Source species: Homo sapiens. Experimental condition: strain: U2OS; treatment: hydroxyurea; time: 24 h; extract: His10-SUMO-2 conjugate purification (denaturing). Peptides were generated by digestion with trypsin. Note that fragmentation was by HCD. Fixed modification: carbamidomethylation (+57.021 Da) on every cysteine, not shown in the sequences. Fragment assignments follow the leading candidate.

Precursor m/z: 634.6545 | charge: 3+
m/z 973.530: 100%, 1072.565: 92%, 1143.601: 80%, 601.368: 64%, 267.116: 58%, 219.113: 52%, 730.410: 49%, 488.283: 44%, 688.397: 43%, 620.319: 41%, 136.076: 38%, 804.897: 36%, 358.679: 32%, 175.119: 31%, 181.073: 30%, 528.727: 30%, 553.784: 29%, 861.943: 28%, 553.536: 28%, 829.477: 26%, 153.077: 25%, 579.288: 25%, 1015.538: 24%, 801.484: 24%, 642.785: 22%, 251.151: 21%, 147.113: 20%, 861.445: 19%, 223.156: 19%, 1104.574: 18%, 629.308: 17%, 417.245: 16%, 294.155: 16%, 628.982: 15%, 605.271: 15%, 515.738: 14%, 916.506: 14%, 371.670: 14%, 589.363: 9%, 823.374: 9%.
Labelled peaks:
175.119  y1
417.245  y3
488.283  y4
601.368  y5
730.410  y6
829.477  y7
1015.538  y9
1072.565  y10
1143.601  y11
804.897  y15++
861.445  y16++
181.073  b1
294.155  b2
605.271  b5-NH3
371.670  b6-NH3++
528.727  b10-NH3++
642.785  b12-NH3++
153.077  a1
628.982  precursor-NH3+++
861.943  y16++ iso1
Proposed sequence: [Carbamyl]-HLAQEHAGGEVELAIER 0.99
Modified residues: carbamylation on the N-terminus
Elemental formula: C80H128N26O28
Theoretical neutral mass: 1900.9391 Da
Source protein: Zinc finger protein 579 (ZNF579, Q8NAF0)
Species: Homo sapiens
Order not shown by the fragments: A3-H6, G9-E10, I15-E16